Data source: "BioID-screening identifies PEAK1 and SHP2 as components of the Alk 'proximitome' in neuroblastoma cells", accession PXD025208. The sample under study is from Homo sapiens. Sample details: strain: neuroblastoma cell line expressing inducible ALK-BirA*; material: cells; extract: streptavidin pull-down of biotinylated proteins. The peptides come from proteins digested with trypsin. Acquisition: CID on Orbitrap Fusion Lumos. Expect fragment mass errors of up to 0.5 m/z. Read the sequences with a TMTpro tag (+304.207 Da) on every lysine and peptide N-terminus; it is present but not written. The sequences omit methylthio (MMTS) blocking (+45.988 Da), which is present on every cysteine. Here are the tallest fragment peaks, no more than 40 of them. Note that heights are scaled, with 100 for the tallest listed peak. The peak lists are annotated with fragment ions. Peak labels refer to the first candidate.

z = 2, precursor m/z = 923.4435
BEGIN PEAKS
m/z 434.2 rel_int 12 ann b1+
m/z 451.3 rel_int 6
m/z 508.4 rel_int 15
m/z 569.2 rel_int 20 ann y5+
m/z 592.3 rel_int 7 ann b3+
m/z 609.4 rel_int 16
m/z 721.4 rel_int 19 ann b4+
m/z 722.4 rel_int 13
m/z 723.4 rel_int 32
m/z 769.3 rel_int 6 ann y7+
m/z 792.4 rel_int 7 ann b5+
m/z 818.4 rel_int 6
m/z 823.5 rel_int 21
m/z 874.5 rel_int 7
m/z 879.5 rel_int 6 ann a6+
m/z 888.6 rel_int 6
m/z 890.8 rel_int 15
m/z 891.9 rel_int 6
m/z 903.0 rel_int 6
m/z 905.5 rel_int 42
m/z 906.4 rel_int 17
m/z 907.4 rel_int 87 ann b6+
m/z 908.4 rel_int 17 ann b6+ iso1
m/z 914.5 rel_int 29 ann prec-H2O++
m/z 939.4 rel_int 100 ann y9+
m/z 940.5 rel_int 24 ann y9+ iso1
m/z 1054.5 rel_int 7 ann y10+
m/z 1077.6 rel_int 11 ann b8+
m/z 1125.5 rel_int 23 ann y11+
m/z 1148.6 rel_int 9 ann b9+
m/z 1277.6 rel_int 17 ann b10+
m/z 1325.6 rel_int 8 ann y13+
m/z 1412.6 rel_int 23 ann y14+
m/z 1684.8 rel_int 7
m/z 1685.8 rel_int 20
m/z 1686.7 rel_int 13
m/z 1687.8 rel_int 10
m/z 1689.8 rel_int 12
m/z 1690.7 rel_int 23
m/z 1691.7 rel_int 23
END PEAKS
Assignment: ESAEADGLAESSYGR, probability 99%
Chemical formula: C70[13C]7H121N19[15N]2O31
Calculated mass: 1844.8713 Da
Precursor mass error: +0.6 ppm
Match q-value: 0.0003
Taxon: Homo sapiens